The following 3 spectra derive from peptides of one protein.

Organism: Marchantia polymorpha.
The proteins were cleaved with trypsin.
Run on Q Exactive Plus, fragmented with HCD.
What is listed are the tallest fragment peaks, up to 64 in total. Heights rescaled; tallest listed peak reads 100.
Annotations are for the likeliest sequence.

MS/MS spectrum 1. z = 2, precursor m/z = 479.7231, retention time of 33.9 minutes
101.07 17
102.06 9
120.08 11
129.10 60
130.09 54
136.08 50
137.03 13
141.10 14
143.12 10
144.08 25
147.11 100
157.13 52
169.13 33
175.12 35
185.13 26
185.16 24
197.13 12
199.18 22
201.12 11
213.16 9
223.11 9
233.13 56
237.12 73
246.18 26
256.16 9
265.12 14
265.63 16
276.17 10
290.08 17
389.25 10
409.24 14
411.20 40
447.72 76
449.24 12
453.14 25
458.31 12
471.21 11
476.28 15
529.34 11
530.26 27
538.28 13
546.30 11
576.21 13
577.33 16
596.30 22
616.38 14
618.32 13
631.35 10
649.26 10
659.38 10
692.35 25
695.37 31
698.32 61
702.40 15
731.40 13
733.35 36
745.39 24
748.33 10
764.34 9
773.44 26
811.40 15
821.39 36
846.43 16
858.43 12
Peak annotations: 147.11 = y1+, 246.18 = y2+, 409.24 = y3+, 538.28 = y4+, 698.32 = y5+, 811.40 = y6+, 129.10 = y1-H2O+, 130.09 = y1-NH3+, 197.13 = b2-CH4SO+, 649.26 = b5-CH4SO+, 748.33 = b6-CH4SO+, 233.13 = a2+, 447.72 = parent-CH4SO++, 471.21 = parent-NH3++, 453.14 = int C(+57.02)EY, 102.06 = immonium E, 136.08 = immonium Y
Best hit: M(+15.99)LC(+57.02)EYVK
Confidence: 99%

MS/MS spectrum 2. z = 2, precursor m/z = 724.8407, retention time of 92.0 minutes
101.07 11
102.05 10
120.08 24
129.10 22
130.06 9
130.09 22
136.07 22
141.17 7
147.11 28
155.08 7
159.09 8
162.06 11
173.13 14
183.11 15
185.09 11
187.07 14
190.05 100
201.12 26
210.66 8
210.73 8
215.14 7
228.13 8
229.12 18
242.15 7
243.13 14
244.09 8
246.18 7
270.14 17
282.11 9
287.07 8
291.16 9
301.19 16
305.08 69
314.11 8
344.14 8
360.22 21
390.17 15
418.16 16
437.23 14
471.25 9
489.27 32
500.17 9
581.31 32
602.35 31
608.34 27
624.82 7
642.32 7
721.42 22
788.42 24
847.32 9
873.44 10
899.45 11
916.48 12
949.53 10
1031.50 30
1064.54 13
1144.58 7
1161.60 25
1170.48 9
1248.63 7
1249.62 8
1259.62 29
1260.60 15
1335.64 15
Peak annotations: 147.11 = y1+, 246.18 = y2+, 360.22 = y3+, 489.27 = y4+, 602.35 = y5+, 788.42 = y6+, 916.48 = y7+, 1031.50 = y8+, 1144.58 = y9+, 1259.62 = y10+, 190.05 = b1+, 305.08 = b2+, 418.16 = b3+, 847.32 = b6+, 129.10 = y1-H2O+, 130.09 = y1-NH3+, 471.25 = y4-H2O+, 899.45 = y7-NH3+, 287.07 = b2-H2O+, 162.06 = a1+, 390.17 = a3+, 215.14 = int IE-CO, 229.12 = int DL, 243.13 = int IE, 244.09 = int DQ, 344.14 = int DLD, 101.07 = immonium Q, 102.05 = immonium E, 159.09 = immonium W
Best hit: (+42.01)-M(+15.99)DLDQWIENVK
Confidence: 99%
Likely co-fragmented peptide: ISSPDDILGLFGSK [z=2] - 201.12 = b2+, 291.16 = y3+, 608.34 = y6+, 721.42 = y7+, 949.53 = y9+, 1248.63 = y12+

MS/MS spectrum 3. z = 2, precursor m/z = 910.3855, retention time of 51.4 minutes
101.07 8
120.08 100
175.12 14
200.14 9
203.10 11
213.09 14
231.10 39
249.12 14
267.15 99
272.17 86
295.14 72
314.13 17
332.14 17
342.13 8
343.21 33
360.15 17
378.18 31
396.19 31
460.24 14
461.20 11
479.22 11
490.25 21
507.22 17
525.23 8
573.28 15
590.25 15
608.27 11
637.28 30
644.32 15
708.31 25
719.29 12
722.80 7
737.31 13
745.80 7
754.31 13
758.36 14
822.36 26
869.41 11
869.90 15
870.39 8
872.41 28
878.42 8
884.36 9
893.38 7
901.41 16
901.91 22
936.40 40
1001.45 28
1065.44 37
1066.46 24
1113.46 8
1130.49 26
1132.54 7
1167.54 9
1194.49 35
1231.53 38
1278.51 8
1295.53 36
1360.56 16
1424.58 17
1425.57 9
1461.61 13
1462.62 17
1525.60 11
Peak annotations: 175.12 = y1+, 272.17 = y2+, 343.21 = y3+, 490.25 = y4+, 637.28 = y5+, 708.31 = y6+, 822.36 = y7+, 936.40 = y8+, 1065.44 = y9+, 1194.49 = y10+, 1295.53 = y11+, 1424.58 = y12+, 295.14 = b2+, 396.19 = b3+, 525.23 = b4+, 573.28 = y5-CH4SO+, 644.32 = y6-CH4SO+, 758.36 = y7-CH4SO+, 872.41 = y8-CH4SO+, 1001.45 = y9-CH4SO+, 1130.49 = y10-CH4SO+, 1231.53 = y11-CH4SO+, 1278.51 = y11-NH3+, 754.31 = y13-H2O++, 378.18 = b3-H2O+, 507.22 = b4-H2O+, 608.27 = b5-H2O+, 737.31 = b6-H2O+, 267.15 = a2+, 203.10 = int TE-CO, 213.09 = int TE-H2O, 231.10 = int TE, 249.12 = int FT, 314.13 = int TET-H2O, 332.14 = int TET, 120.08 = immonium F
Best hit: FFTETEENNAM(+15.99)M(+15.99)APR
Confidence: 99%

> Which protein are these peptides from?
Serine/threonine-protein phosphatase (AXG93_3218s1140, A0A176WJC1).

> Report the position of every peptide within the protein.
MDLDQWIENVK (1-11), MLCEYVK (23-29), FFTETEENNAMMAPR (282-296).

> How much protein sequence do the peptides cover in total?
Sequence coverage: 33/303 residues, 11%.